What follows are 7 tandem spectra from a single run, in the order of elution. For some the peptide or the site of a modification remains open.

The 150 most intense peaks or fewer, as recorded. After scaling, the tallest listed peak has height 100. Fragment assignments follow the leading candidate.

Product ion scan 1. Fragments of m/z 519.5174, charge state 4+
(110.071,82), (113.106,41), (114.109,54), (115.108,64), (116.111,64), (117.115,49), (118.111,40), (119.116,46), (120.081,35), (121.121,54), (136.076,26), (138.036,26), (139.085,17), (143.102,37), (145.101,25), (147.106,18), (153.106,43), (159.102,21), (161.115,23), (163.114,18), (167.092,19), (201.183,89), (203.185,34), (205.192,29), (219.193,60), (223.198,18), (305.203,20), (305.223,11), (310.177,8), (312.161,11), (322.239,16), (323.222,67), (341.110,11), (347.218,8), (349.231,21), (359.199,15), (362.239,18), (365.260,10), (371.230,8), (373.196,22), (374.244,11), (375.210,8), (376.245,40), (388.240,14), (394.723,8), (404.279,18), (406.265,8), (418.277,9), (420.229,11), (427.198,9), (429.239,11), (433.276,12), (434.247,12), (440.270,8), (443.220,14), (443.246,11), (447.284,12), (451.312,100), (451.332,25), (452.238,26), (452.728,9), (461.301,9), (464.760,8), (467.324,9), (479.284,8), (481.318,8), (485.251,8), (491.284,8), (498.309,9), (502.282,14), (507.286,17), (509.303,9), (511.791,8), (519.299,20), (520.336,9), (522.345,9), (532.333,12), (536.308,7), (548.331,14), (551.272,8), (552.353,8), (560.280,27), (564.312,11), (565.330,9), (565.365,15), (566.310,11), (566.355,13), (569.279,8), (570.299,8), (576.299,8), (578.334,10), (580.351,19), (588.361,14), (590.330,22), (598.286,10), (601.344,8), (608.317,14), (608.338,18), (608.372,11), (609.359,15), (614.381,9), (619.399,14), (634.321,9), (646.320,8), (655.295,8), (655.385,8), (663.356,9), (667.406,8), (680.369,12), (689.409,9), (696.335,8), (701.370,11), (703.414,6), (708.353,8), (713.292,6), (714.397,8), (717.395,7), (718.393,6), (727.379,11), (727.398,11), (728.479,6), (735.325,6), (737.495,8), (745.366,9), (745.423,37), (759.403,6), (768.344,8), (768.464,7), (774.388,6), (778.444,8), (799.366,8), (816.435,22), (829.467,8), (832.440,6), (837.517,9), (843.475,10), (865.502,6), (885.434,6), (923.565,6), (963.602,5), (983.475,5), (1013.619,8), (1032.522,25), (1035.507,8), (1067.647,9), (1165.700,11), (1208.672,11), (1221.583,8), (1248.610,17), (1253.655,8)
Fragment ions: 451.312 -> y_1 +K[+304.2054], 565.365 -> y_2 +N, 376.245 -> b_1 +[+304.2054]-A, 507.286 -> b_2 +M, 608.338 -> b_3 +T, 373.196 -> b_4^2+ +H, 816.435 -> b_5 +A, 452.238 -> b_6^2+ +S, 569.279 -> b_8^2+ +FS, 548.331 -> y_2-17, 663.356 -> y_3-17, 590.330 -> b_3-18, 727.379 -> b_4-18, 1032.522 -> b_7-18, 560.280 -> b_8-18^2+, 1248.610 -> b_9-18, 580.351 -> a_3, 110.071 -> H immonium, 113.106 -> reporter ion, 114.109 -> reporter ion, 115.108 -> reporter ion, 116.111 -> reporter ion, 117.115 -> reporter ion, 118.111 -> reporter ion, 119.116 -> reporter ion, 121.121 -> reporter ion
Best match: [+304.2054]-AMTHASFSEEN[+0.9840]NK[+304.2054] - 60% / [+304.2054]-AMTHASFSEENNK[+304.2054] at M+1 - 25%
The extra dalton could be deamidation or an isotope peak.
Measured neutral mass: 2074.040 Da

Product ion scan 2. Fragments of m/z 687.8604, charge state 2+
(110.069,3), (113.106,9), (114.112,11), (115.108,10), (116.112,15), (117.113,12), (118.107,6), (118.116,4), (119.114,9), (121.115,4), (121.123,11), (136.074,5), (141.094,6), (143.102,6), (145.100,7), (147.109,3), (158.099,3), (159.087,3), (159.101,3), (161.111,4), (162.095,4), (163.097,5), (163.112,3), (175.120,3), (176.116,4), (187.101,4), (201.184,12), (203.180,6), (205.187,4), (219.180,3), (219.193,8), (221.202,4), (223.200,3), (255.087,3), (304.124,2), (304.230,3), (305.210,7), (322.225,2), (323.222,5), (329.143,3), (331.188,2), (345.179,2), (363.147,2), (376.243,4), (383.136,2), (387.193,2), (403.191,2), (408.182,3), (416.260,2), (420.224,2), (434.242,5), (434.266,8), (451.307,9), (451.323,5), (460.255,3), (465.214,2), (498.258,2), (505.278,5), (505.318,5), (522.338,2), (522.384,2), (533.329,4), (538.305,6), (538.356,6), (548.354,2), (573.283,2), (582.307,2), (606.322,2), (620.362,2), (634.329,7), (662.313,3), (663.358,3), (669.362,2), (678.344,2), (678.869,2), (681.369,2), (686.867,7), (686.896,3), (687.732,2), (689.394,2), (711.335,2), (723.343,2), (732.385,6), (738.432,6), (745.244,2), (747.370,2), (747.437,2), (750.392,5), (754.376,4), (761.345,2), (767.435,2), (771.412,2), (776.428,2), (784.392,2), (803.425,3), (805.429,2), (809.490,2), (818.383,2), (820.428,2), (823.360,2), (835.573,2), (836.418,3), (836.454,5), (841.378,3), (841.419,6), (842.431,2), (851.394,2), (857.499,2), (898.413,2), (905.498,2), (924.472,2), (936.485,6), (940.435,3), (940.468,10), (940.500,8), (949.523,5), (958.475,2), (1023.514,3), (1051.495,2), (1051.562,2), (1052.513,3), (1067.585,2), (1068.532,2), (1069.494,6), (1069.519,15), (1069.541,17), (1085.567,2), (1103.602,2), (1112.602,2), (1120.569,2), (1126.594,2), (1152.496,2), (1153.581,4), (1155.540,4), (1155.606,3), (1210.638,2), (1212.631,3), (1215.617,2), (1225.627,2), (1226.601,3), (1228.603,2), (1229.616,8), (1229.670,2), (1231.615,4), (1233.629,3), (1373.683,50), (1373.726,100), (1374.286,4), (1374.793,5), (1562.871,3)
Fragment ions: 175.120 -> y_1 +R, 538.305 -> y_4 +LYS, 754.376 -> y_6 +SE, 841.419 -> y_7 +S, 940.468 -> y_8 +V, 434.266 -> b_1 +[+304.2054]-E, 533.329 -> b_2 +V, 620.362 -> b_3 +S, 836.418 -> b_5 +SE, 949.523 -> b_6 +L, 1112.602 -> b_7 +Y, 408.182 -> y_3-17, 678.869 -> p-17^2+, 1373.726 -> p, 136.074 -> Y immonium, 113.106 -> reporter ion, 114.112 -> reporter ion, 115.108 -> reporter ion, 116.112 -> reporter ion, 117.113 -> reporter ion, 118.107 -> reporter ion, 118.116 -> reporter ion, 119.114 -> reporter ion, 121.115 -> reporter ion
Best match: [+304.2054]-EVSSELYSR at M+1 - 70%
Measured neutral mass: 1373.706 Da (M+1 peak)

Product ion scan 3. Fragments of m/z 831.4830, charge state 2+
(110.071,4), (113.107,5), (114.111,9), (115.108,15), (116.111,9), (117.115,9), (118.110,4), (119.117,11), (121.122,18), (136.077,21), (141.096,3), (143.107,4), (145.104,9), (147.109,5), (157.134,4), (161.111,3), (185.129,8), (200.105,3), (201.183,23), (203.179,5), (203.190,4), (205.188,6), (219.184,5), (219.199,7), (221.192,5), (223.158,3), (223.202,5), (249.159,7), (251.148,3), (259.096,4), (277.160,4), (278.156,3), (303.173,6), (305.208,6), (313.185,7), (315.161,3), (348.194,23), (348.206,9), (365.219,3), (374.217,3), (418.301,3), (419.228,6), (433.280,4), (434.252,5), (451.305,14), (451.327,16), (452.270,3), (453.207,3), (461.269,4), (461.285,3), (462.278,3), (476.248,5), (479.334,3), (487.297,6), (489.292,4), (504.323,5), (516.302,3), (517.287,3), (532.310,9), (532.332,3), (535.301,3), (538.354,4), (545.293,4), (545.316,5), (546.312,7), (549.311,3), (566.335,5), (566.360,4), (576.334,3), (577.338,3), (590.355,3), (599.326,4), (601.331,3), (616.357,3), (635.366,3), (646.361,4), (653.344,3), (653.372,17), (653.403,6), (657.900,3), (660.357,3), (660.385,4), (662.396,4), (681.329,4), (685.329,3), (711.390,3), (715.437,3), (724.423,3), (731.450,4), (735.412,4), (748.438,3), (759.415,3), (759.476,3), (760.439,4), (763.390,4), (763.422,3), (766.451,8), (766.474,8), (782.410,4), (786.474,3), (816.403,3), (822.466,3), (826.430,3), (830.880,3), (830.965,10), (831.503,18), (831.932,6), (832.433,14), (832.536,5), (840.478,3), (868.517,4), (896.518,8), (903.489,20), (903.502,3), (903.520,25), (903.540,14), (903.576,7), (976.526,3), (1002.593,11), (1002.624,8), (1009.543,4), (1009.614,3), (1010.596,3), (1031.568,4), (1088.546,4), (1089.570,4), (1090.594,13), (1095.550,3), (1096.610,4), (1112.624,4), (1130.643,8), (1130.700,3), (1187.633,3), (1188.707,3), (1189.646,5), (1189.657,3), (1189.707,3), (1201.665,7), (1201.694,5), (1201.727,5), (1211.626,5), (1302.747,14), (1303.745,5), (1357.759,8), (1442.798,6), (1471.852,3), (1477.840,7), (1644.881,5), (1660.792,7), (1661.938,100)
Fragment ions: 451.327 -> y_1 +K[+304.2054], 566.335 -> y_2 +D, 653.372 -> y_3 +S, 766.451 -> y_4 +L, 903.520 -> y_5 +H, 1002.593 -> y_6 +V, 1130.643 -> y_7 +Q, 1201.694 -> y_8 +A, 657.900 -> y_9^2+ +L, 1477.840 -> y_10 +Y, 185.129 -> b_2 +AL, 348.194 -> b_3 +Y, 461.269 -> b_4 +L, 532.310 -> b_5 +A, 1096.610 -> b_10, 1211.626 -> b_11 +D, 549.311 -> y_2-17, 635.366 -> y_3-18, 748.438 -> y_4-18, 1112.624 -> y_7-18, 157.134 -> a_2, 433.280 -> a_4, 822.466 -> p-18^2+, 313.185 -> int(LAQ), 453.207 -> int(HLSD), 476.248 -> int(YLAQ), 110.071 -> H immonium, 136.077 -> Y immonium, 113.107 -> reporter ion, 114.111 -> reporter ion, 115.108 -> reporter ion, 116.111 -> reporter ion, 117.115 -> reporter ion, 118.110 -> reporter ion, 119.117 -> reporter ion, 121.122 -> reporter ion
Best match: ALYLAQVHLSDK[+304.2054] - 99%
Modifications: an iTRAQ 8-plex tag on K12; Intensity explained: 31%; Measured neutral mass: 1660.951 Da

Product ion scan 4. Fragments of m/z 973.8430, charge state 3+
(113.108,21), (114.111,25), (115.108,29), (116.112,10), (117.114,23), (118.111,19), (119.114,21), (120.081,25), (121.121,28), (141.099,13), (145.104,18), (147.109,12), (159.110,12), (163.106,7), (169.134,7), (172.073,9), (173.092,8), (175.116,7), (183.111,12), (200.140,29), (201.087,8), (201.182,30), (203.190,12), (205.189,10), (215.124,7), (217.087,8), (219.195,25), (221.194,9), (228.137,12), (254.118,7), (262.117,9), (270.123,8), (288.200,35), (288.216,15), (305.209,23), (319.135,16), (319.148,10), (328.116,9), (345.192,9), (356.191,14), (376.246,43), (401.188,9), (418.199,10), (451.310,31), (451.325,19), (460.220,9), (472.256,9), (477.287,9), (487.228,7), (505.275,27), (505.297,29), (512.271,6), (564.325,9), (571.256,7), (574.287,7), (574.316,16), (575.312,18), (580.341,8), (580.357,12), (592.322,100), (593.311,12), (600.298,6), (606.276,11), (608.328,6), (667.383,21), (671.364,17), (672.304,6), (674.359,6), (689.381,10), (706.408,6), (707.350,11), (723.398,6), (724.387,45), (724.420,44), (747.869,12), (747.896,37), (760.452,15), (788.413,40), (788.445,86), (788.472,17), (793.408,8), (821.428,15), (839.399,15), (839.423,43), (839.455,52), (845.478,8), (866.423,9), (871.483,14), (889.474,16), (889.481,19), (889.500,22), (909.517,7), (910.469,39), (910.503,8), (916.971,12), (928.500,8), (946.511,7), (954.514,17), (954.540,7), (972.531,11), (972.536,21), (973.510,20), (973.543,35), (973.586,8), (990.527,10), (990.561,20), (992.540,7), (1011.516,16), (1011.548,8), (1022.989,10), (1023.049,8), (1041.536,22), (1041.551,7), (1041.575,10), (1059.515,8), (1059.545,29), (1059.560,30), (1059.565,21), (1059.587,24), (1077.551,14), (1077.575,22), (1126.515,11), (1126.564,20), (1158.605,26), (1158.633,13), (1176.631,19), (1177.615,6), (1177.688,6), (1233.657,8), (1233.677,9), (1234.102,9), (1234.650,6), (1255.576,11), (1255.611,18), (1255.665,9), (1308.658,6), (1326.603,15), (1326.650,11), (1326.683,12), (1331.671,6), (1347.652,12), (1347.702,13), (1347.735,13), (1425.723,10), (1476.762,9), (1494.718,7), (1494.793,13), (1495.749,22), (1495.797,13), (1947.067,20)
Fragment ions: 451.325 -> y_1 +K[+304.2054], 580.357 -> y_2 +E, 667.383 -> y_3 +S, 724.420 -> y_4 +G, 839.455 -> y_5 +N[+0.9840], 910.469 -> y_6 +A, 1011.516 -> y_7 +T, 1126.564 -> y_8 +D, 1255.611 -> y_9 +E, 1326.650 -> y_10 +A, 1425.723 -> y_11 +V, 376.246 -> b_1 +[+304.2054]-A, 505.297 -> b_2 +E, 592.322 -> b_3 +S, 689.381 -> b_4 +P, 788.445 -> b_5 +V, 889.500 -> b_6 +T, 990.527 -> b_7 +T, 1077.575 -> b_8 +S, 1176.631 -> b_9 +V, 1233.657 -> b_10 +G, 1347.702 -> b_11 +N, 1494.793 -> b_12 +F, 706.408 -> y_4-18, 821.428 -> y_5-18, 574.316 -> b_3-18, 671.364 -> b_4-18, 871.483 -> b_6-18, 1059.560 -> b_8-18, 1158.633 -> b_9-18, 1476.762 -> b_12-18, 564.325 -> a_3, 760.452 -> a_5, 172.073 -> int(GN), 173.092 -> int(TA), 201.087 -> int(AE), 262.117 -> int(NF), 113.108 -> reporter ion, 114.111 -> reporter ion, 115.108 -> reporter ion, 116.112 -> reporter ion, 117.114 -> reporter ion, 118.111 -> reporter ion, 119.114 -> reporter ion, 121.121 -> reporter ion, 1234.650 -> b_10 iso1, 1495.797 -> b_12 iso1
Best match: [+304.2054]-AESPVTTSVGNFVAEDTAN[+0.9840]GSEK[+304.2054] - 90%
Modifications: an iTRAQ 8-plex tag on the N-terminus, deamidation on N19 and an iTRAQ 8-plex tag on K23; Intensity explained: 41%; Measured neutral mass: 2918.507 Da

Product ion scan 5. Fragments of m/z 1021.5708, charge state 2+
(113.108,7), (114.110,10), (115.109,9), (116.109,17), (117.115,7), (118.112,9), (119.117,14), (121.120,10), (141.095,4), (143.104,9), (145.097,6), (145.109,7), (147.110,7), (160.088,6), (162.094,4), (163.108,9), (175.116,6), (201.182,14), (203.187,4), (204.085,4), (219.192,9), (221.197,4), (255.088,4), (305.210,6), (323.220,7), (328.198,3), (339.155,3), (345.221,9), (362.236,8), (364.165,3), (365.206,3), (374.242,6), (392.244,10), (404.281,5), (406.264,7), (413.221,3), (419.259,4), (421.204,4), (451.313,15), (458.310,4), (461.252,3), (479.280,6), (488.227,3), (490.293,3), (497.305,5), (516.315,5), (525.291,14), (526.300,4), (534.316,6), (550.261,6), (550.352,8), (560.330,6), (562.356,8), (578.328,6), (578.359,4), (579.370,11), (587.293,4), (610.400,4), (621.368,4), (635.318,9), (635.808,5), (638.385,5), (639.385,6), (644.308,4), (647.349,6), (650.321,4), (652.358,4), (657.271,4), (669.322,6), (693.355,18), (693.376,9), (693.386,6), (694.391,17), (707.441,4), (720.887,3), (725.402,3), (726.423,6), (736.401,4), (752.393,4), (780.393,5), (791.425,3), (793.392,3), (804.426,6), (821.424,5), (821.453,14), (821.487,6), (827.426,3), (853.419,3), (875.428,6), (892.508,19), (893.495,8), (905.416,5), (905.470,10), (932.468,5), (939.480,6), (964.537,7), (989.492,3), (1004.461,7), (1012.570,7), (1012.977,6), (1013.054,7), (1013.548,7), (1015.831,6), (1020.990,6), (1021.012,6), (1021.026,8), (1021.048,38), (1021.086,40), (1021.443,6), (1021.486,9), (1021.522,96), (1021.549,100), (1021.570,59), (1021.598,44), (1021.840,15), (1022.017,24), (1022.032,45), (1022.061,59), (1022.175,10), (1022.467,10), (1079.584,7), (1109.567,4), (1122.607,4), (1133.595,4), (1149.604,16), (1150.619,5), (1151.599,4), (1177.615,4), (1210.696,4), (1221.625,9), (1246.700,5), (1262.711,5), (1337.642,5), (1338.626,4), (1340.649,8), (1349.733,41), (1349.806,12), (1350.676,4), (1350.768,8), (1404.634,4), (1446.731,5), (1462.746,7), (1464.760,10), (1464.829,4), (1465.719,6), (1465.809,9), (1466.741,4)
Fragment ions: 175.116 -> y_1 +R, 345.221 -> y_3 +GL, 458.310 -> y_4 +L, 821.453 -> y_7 +PHE, 892.508 -> y_8 +A, 1149.604 -> y_10 +AW, 1262.711 -> y_11 +I, 1349.733 -> y_12 +S, 1464.760 -> y_13 +N[+0.9840], 392.244 -> b_1 +[+304.2054]-S, 479.280 -> b_2 +S, 693.376 -> b_4 +VN[+0.9840], 780.393 -> b_5 +S, 893.495 -> b_6 +I, 964.537 -> b_7 +A, 1221.625 -> b_9 +WA, 328.198 -> y_3-17, 804.426 -> y_7-17, 1446.731 -> y_13-18, 560.330 -> b_3-18, 1133.595 -> b_8-17, 550.352 -> a_3, 1013.054 -> p-17^2+, 1021.549 -> p^2+, 647.349 -> int(PHELGL), 113.108 -> reporter ion, 114.110 -> reporter ion, 115.109 -> reporter ion, 116.109 -> reporter ion, 117.115 -> reporter ion, 118.112 -> reporter ion, 119.117 -> reporter ion, 121.120 -> reporter ion, 1013.548 -> p-17^2+ iso1
Best match: [+304.2054]-SSVN[+0.9840]SIAWAPHELGLR - 90%
Modifications: an iTRAQ 8-plex tag on the N-terminus and deamidation on N4; Intensity explained: 28%; Measured neutral mass: 2041.127 Da

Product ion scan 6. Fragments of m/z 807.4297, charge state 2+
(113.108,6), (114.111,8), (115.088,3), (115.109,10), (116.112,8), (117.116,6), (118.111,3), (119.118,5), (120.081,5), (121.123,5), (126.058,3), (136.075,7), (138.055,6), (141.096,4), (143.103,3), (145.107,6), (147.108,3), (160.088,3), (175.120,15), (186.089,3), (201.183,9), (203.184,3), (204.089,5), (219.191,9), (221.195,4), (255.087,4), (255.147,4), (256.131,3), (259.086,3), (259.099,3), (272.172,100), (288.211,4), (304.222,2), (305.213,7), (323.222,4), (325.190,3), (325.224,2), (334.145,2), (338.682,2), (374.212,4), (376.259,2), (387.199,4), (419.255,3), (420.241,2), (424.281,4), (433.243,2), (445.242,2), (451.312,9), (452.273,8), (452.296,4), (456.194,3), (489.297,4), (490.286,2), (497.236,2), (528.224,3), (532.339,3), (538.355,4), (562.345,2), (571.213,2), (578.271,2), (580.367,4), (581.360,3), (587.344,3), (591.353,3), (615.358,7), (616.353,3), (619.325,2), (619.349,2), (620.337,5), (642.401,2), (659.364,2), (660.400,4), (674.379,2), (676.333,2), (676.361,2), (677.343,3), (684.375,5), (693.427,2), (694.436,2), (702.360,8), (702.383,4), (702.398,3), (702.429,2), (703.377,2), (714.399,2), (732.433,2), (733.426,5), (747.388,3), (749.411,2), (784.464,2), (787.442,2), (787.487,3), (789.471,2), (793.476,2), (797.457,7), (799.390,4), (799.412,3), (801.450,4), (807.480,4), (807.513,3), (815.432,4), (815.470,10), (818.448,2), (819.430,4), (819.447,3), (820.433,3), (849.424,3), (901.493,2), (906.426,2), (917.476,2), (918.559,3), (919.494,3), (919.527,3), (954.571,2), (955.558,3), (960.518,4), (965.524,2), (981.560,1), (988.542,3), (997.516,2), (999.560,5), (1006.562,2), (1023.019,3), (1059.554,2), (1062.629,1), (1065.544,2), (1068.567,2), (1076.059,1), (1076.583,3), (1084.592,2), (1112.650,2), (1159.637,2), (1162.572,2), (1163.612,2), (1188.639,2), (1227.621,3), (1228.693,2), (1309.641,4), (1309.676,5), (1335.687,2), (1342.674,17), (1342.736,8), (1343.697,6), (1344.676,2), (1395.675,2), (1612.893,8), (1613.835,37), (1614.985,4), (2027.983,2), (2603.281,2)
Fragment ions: 175.120 -> y_1 +R, 272.172 -> y_2 +P, 387.199 -> y_3 +D, 799.390 -> y_7, 1162.572 -> y_10 +YSL, 452.273 -> b_1 +[+304.2054]-F, 615.358 -> b_2 +Y, 702.383 -> b_3 +S, 815.470 -> b_4 +L, 999.560 -> b_6 +PS, 1112.650 -> b_7 +L, 1342.674 -> b_9 +N[+0.9840]D, 255.147 -> y_2-17, 684.375 -> b_3-18, 797.457 -> b_4-18, 424.281 -> a_1, 587.344 -> a_2, 674.379 -> a_3, 136.075 -> Y immonium, 305.213 -> intact tag, 113.108 -> reporter ion, 114.111 -> reporter ion, 115.109 -> reporter ion, 116.112 -> reporter ion, 117.116 -> reporter ion, 118.111 -> reporter ion, 119.118 -> reporter ion
Best match: [+304.2054]-FYSLPSLN[+0.9840]DPR - 95%
Modifications: an iTRAQ 8-plex tag on the N-terminus and deamidation on N8; Intensity explained: 39%; Measured neutral mass: 1612.845 Da

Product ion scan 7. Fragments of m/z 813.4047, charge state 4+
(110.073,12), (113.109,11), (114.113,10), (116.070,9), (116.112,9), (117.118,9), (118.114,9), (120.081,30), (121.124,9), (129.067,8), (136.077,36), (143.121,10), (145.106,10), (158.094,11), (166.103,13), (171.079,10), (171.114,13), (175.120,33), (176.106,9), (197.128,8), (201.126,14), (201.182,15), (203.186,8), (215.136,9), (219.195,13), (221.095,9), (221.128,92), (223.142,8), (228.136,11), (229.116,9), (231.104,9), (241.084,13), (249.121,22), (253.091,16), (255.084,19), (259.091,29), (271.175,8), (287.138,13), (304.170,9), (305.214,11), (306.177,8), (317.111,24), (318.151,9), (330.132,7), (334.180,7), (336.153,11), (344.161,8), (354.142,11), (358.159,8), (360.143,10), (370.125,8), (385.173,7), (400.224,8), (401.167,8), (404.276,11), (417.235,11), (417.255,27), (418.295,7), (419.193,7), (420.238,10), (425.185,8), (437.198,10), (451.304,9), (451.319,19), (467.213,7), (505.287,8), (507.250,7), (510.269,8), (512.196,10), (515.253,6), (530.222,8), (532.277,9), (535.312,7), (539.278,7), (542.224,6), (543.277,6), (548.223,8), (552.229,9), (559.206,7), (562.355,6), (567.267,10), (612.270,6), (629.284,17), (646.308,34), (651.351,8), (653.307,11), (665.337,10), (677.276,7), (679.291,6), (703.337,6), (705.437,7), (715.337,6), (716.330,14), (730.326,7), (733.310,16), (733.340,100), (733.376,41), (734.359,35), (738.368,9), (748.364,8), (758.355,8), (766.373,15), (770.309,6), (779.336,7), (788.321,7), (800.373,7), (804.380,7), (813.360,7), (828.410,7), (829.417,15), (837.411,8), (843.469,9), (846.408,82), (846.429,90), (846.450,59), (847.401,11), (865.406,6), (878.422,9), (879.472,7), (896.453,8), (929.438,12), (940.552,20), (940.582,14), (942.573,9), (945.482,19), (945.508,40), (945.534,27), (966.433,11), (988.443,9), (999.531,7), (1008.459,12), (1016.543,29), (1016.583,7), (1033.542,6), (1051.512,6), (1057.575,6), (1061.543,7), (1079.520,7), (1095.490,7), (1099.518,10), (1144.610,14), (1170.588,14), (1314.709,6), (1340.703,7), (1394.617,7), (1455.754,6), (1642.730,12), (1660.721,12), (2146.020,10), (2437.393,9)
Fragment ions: 175.120 -> y_1 +R, 532.277 -> y_4 +DLE, 646.308 -> y_5 +N, 733.340 -> y_6 +S, 846.429 -> y_7 +I, 945.508 -> y_8 +V, 1016.543 -> y_9 +A, 1144.610 -> y_11 +GA, 1314.709 -> y_13 +GL, 846.450 -> y_16^2+ +TIY, 249.121 -> b_2 +TF, 336.153 -> b_3 +S, 437.198 -> b_4 +T, 1008.459 -> b_9, 1660.721 -> b_15, 158.094 -> y_1-17, 287.138 -> y_2-17, 400.224 -> y_3-17, 515.253 -> y_4-17, 629.284 -> y_5-17, 715.337 -> y_6-18, 716.330 -> y_6-17, 828.410 -> y_7-18, 829.417 -> y_7-17, 318.151 -> b_3-18, 419.193 -> b_4-18, 548.223 -> b_5-18, 677.276 -> b_6-18, 1642.730 -> b_15-18, 878.422 -> b_16-18^2+, 988.443 -> b_18-18^2+, 2146.020 -> b_20-18, 221.128 -> a_2, 129.067 -> int(GA), 171.114 -> int(GL), 197.128 -> int(TI-18), 215.136 -> int(TI), 228.136 -> int(GLG), 229.116 -> int(LD), 241.084 -> int(EE-18), 253.091 -> int(HD), 259.091 -> int(EE), 317.111 -> int(SND), 354.142 -> int(HDT), 358.159 -> int(DLE), 110.073 -> H immonium, 136.077 -> Y immonium, 113.109 -> reporter ion, 114.113 -> reporter ion, 116.112 -> reporter ion, 117.118 -> reporter ion, 118.114 -> reporter ion
Best match: TFSTEEEALDLAHDTIYGLGAAVISNDLER - 90%
Modifications: none; Intensity explained: 48%; Measured neutral mass: 3249.590 Da

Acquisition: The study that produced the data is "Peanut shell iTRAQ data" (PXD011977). The specimen is from Arachis hypogaea. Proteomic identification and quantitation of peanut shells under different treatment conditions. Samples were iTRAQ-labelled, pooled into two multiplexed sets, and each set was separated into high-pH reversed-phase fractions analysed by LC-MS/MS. Recorded for this sample: run type: fraction series; material: shell; extract: high-pH reversed-phase peptide fraction; itraq channels: mixed treatment conditions. The peptides result from digestion with trypsin. The instrument was TripleTOF 5600.